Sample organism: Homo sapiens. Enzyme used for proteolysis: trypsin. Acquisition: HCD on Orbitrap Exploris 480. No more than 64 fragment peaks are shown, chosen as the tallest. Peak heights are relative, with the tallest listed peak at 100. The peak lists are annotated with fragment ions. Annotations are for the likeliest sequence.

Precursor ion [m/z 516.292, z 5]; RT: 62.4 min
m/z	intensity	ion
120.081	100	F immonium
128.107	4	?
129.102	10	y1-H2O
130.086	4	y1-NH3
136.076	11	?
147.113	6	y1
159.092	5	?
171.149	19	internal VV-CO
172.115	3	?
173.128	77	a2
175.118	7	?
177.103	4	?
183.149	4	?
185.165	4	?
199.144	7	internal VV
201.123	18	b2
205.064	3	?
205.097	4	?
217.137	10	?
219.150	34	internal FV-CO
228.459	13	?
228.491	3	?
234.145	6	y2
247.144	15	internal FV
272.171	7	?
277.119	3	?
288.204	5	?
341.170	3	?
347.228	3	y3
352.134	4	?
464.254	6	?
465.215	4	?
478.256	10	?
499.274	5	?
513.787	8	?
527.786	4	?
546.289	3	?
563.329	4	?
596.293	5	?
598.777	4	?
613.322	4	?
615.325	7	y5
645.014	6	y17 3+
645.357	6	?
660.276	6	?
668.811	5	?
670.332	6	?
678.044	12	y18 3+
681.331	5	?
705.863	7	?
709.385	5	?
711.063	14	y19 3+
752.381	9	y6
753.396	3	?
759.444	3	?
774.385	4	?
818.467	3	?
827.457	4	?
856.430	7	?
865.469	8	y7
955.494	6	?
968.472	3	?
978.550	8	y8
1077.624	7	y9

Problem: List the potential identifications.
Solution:
  SLFVVVGDRGKDQVVILHHMLSK: very high

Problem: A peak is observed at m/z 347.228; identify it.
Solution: The signal at m/z 347.228 is annotated y3: the last 3 residues (LSK), charge 1+.

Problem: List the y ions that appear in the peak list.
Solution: y1, y2, y3, y5, y6, y7, y8, y9, y17, y18 and y19.